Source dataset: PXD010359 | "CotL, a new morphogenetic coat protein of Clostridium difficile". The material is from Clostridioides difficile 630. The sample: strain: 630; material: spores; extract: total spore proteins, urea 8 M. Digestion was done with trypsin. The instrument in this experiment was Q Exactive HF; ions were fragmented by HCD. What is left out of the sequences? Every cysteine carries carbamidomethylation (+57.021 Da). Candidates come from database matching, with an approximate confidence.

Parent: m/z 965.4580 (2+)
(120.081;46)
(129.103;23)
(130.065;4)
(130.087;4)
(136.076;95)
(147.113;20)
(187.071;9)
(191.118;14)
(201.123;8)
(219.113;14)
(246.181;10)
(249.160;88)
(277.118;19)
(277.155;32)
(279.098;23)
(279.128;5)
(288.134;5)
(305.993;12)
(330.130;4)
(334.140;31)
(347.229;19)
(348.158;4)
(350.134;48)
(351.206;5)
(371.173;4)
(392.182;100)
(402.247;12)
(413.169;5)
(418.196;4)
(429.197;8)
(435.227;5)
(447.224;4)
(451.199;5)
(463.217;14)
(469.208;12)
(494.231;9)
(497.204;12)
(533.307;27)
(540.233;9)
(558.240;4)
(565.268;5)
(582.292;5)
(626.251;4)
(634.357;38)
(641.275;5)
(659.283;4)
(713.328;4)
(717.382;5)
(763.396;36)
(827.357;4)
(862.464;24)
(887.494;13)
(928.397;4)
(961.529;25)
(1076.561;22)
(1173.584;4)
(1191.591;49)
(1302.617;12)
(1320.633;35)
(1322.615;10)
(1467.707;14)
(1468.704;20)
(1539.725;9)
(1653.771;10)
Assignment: IYDAFEN[Deamidated]DVVETWTVK
Confidence in the match: 99%
Other contenders: n/a
Intensity explained: 85%
Bonds covered: 14 of 15
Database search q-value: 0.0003
From protein: Electron transfer flavoprotein small subunit (etfB3, Q18AQ6)
Measured neutral mass: 1928.901 Da
Peak assignments: 147.11 -> y1 | 246.18 -> y2 | 347.23 -> y3 | 533.31 -> y4 | 634.36 -> y5 | 763.40 -> y6 | 862.46 -> y7 | 961.53 -> y8 | 1076.56 -> y9 | 1191.59 -> y10 | 1320.63 -> y11 | 1467.71 -> y12 | 1653.77 -> y14 | 277.16 -> b2 | 392.18 -> b3 | 463.22 -> b4 | 129.10 -> y1-H2O | 130.09 -> y1-NH3 | 1173.58 -> y10-H2O | 1302.62 -> y11-H2O | 249.16 -> a2 | 435.23 -> a4 | 187.07 -> int(DA) | 191.12 -> int(AF-CO) | 201.12 -> int(TV) | 219.11 -> int(AF) | 277.12 -> int(FE) | 279.10 -> int(YD) | 288.13 -> int(TW) | 330.13 -> int(N[Deamidated]DV) | 334.14 -> int(DAF) | 348.16 -> int(AFE) | 350.13 -> int(YDA) | 429.20 -> int(N[Deamidated]DVV) | 497.20 -> int(YDAF) | 120.08 -> Imm-F | 136.08 -> Imm-Y | 1468.70 -> y12 13C